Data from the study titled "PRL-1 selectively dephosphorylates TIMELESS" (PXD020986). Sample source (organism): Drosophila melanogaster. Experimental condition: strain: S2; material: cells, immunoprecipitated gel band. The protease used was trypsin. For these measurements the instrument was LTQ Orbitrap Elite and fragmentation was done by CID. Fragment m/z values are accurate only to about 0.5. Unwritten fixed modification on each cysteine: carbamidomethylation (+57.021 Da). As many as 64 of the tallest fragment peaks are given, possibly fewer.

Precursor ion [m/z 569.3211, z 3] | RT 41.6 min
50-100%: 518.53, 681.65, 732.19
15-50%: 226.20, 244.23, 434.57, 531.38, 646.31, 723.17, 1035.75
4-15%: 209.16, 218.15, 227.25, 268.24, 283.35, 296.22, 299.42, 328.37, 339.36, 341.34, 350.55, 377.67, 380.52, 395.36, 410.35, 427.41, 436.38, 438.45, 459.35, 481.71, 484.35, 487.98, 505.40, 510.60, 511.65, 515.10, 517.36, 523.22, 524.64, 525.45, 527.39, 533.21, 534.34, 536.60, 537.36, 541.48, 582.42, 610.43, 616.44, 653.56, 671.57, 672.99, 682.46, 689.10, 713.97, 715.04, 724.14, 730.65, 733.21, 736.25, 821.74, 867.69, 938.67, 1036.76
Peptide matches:
  DKTAALAPAHNTALLAK (confidence 99%)
Modified residues: none | Explained intensity: 64% | Bond coverage: 11 of 16 | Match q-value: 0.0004 | Protein match: LP18708p (nocte, Q9W2U7) | Species: Drosophila melanogaster
Peak annotations: {"y2": 218.15, "y6": 616.44, "y7": 730.65, "y8": 867.69, "y8²⁺": 434.57, "y9": 938.67, "y10": 1035.75, "y10²⁺": 518.53, "y12²⁺": 610.43, "y13²⁺": 646.31, "y14²⁺": 681.65, "y15²⁺": 732.19, "y16³⁺": 531.38, "b2": 244.23, "b7": 671.57, "y4-NH3": 427.41, "y15-H2O²⁺": 723.17, "b2-H2O": 226.20, "b3-NH3": 328.37, "b6-H2O": 582.42, "b7-H2O": 653.56, "y10 isotope": 1036.76}